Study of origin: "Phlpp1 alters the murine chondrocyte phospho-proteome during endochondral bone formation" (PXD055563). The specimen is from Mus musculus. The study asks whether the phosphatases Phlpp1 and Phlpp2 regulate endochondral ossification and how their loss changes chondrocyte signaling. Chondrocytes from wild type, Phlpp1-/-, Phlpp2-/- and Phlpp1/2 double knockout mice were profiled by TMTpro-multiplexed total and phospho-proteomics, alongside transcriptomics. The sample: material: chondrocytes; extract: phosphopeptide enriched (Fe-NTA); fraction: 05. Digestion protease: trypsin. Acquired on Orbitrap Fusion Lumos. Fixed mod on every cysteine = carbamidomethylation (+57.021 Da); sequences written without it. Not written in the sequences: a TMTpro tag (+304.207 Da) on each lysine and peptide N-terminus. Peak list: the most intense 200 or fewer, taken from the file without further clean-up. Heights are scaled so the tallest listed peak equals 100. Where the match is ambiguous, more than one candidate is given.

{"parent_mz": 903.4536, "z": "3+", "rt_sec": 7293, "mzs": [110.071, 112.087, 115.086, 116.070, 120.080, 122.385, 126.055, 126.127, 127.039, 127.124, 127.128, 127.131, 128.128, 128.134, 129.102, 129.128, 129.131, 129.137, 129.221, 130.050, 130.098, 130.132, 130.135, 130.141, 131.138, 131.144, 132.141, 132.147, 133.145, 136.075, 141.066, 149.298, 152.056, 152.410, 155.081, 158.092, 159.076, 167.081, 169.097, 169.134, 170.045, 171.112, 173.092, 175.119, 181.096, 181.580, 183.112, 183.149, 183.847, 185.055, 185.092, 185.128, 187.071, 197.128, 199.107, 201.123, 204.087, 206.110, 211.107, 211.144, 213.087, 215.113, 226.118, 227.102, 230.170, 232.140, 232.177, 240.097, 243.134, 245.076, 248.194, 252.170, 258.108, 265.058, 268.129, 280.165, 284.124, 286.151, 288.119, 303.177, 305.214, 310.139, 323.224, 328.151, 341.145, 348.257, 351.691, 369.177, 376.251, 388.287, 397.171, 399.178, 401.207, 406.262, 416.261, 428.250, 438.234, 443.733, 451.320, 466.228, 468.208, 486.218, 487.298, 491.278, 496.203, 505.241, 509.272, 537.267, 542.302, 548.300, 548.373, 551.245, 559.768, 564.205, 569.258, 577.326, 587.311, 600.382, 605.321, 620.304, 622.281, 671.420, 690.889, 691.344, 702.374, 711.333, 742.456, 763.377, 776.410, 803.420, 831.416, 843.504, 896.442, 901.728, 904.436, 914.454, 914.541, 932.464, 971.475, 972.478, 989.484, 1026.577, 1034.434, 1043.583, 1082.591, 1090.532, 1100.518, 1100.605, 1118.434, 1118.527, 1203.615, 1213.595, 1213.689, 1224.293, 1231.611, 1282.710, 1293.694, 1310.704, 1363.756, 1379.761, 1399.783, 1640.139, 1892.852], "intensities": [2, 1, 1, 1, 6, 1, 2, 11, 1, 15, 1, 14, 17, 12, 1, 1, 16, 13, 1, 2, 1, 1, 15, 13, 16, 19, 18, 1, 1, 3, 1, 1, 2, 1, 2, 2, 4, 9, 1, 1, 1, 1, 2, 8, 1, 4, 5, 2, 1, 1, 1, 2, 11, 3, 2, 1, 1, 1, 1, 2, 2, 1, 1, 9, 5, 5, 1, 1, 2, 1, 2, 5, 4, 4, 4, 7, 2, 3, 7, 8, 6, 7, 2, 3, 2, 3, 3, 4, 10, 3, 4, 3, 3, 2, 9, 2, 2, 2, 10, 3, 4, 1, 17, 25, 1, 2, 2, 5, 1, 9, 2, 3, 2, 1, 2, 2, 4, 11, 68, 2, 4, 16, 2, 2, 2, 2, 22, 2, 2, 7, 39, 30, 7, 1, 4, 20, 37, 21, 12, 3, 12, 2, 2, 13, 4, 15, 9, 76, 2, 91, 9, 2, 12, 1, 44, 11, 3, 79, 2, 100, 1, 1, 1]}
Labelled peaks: 175.12 = y1 | 232.14 = y2 | 303.18 = y3 | 416.26 = y4 | 487.30 = y5 | 600.38 = y6 | 671.42 = y7 | 742.46 = y8 | 843.50 = y9 | 914.54 = y10 | 1043.58 = y11 | 1100.61 = y12 | 1213.69 = y13 | 376.25 = b1 | 491.28 = b2 | 548.30 = b3 | 605.32 = b4 | 702.37 = b5 | 831.42 = b6 | 932.46 = b7 | 989.48 = b8 | 1118.53 = b9 | 1231.61 = b10 | 158.09 = y1-NH3 | 215.11 = y2-NH3 | 286.15 = y3-NH3 | 1082.59 = y12-H2O | 1282.71 = y14-H3PO4 | 1379.76 = y15-H3PO4 | 587.31 = b4-H2O | 914.45 = b7-H2O | 971.48 = b8-H2O | 1100.52 = b9-H2O | 1213.60 = b10-H2O | 348.26 = a1 | 577.33 = a4 | 803.42 = a6 | 1090.53 = a9 | 1203.62 = a10 | 141.07 = int TG-H2O | 155.08 = int GP | 159.08 = int TG | 171.11 = int IG | 173.09 = int AT | 183.15 = int LP-CO | 185.13 = int AL | 187.07 = int GE | 199.11 = int PE-CO | 211.14 = int LP | 227.10 = int PE | 240.10 = int GEA-H2O | 243.13 = int EL | 258.11 = int GEA | 265.06 = int PS[Phospho] | 284.12 = int GPE | 288.12 = int ETG | 310.14 = int PET-H2O | 328.15 = int PET | 341.15 = int GGPE | 564.21 = int PS[Phospho]IGE | 112.09 = immonium R-NH3 | 305.21 = cleaved tag | 126.13 = reporter ion | 127.12 = reporter ion | 127.13 = reporter ion | 127.13 = reporter ion | 128.13 = reporter ion | 128.13 = reporter ion | 129.13 = reporter ion | 129.13 = reporter ion | 129.14 = reporter ion | 130.13 = reporter ion | 130.14 = reporter ion | 130.14 = reporter ion | 131.14 = reporter ion | 131.14 = reporter ion | 132.14 = reporter ion | 132.15 = reporter ion | 133.15 = reporter ion | 972.48 = b8-H2O isotope
Leading candidate: ADGGPETGELPS[Phospho]IGEATAALALAGR
Match confidence: 0.99
Chemical formula: C106[13C]7H188N29[15N]2O43P
Theoretical neutral mass: 2707.3390 Da
Cleavages seen: 23 of 24
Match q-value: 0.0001
Protein match: Pleckstrin homology-like domain family B member 1 (Phldb1, Q6PDH0)
Residues: 629-653
Measured neutral mass: 2707.339 Da
Stretches of unproven order: P11-S12